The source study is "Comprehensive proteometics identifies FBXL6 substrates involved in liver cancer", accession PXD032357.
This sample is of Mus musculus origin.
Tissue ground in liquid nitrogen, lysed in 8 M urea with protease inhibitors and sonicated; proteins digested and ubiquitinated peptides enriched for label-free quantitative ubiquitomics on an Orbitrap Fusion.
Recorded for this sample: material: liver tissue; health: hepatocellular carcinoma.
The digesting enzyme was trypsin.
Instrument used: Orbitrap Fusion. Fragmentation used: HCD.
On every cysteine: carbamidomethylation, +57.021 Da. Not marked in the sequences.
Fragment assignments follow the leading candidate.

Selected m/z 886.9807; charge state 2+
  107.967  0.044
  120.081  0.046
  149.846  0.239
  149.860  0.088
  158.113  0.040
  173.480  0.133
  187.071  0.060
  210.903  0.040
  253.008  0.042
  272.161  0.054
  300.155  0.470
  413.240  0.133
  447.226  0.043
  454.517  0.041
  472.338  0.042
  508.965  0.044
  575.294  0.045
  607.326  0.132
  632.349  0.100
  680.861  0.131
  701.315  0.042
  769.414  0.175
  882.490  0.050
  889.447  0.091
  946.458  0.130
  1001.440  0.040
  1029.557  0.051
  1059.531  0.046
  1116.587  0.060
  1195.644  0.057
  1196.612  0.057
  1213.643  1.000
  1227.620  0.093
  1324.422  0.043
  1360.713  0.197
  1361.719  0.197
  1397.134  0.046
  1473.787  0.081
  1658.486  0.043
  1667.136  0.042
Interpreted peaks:
120.081 → imm. F
187.071 → b2
272.161 → a3
300.155 → b3
413.240 → b4
607.326 → y9++
632.349 → y4
680.861 → y10++
769.414 → y5
882.490 → y6
1029.557 → y7
1116.587 → y8
1195.644 → y9-H2O
1196.612 → y9-NH3
1213.643 → y9
1360.713 → y10
1361.719 → y10 iso1
1473.787 → y11
Interpretation: DAILFPSFIHSQK[GG]R
Chance of being right: 45%
Lower-ranked matches: DALLFPSFIHSQK[GG]R (prob. 45%)
Leucine and isoleucine cannot be told apart here.